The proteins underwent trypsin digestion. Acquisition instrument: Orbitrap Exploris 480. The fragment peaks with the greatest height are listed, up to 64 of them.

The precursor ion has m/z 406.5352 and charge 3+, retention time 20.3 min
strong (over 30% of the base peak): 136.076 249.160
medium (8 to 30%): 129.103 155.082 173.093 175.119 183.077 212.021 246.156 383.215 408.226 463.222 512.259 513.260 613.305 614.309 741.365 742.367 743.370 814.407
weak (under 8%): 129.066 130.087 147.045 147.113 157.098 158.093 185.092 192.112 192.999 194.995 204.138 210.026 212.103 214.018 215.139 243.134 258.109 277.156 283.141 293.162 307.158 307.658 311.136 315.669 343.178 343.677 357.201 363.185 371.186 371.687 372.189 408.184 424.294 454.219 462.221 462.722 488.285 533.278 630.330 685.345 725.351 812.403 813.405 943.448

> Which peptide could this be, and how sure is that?
YIEAGATEHAR - 0.99

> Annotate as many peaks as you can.
129.066 is internal AG; 136.076 is immonium Y; 155.082 is internal AT-18; 158.093 is y1-17; 173.093 is internal AT; 175.119 is y1; 192.112 is y3^2; 215.139 is internal IE-28; 243.134 is internal IE; 246.156 is y2; 249.160 is a2; 258.109 is internal EAG; 277.156 is b2; 307.158 is y5^2; 371.186 is y7^2; 383.215 is y3; 462.221 is y9-18^2; 512.259 is y4; 613.305 is y5; 741.365 is y7; 812.403 is y8

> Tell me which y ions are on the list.
y1, y2, y3, y4, y5, y7 and y8.

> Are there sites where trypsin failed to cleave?
No site was missed.

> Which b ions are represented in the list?
b2.